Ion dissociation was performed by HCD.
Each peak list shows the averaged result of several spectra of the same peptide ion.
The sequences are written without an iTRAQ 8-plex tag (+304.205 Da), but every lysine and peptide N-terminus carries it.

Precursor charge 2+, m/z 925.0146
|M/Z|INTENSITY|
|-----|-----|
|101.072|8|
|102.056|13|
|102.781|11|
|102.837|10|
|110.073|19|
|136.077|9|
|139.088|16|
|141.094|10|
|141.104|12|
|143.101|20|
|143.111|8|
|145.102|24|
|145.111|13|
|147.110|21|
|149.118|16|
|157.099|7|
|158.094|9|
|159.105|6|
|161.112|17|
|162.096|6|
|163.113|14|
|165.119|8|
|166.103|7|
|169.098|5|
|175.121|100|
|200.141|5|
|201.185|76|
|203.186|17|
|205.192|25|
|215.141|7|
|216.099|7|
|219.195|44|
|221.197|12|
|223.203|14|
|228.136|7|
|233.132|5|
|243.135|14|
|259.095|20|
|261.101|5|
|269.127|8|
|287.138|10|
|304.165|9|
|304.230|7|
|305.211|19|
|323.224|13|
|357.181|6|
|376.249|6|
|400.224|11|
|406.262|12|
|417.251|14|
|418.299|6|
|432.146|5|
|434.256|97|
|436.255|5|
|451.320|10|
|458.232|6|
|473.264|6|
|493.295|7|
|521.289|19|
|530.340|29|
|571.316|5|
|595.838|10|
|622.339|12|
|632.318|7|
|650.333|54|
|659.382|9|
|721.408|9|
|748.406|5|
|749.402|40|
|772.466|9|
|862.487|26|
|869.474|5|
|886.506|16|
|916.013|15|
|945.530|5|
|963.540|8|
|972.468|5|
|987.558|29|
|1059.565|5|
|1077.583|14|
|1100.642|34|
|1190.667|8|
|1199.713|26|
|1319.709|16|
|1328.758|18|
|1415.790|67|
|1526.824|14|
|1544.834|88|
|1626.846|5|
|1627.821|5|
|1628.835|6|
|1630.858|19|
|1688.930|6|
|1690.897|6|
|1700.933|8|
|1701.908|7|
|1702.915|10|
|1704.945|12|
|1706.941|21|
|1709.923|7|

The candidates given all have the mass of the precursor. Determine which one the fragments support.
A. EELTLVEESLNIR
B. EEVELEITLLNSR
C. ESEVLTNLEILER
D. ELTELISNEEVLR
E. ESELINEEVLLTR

Best fit: C

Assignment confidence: 99%
Peak annotations: 175.121 = y1, 304.165 = y2, 417.251 = y3, 530.340 = y4, 659.382 = y5, 772.466 = y6, 886.506 = y7, 987.558 = y8, 1100.642 = y9, 1199.713 = y10, 1328.758 = y11, 1415.790 = y12, 434.256 = b1, 521.289 = b2, 650.333 = b3, 749.402 = b4, 862.487 = b5, 963.540 = b6, 1077.583 = b7, 1190.667 = b8, 1319.709 = b9, 158.094 = y1-NH3, 287.138 = y2-NH3, 400.224 = y3-NH3, 869.474 = y7-NH3, 632.318 = b3-H2O, 945.530 = b6-H2O, 1059.565 = b7-H2O, 406.262 = a1, 493.295 = a2, 622.339 = a3, 721.408 = a4, 916.013 = precursor-H2O^2+, 200.141 = int. NL-CO, 215.141 = int. LT, 216.099 = int. TN, 228.136 = int. NL, 243.135 = int. LE, 357.181 = int. NLE, 458.232 = int. TNLE, 102.056 = imm E, 305.211 = intact tag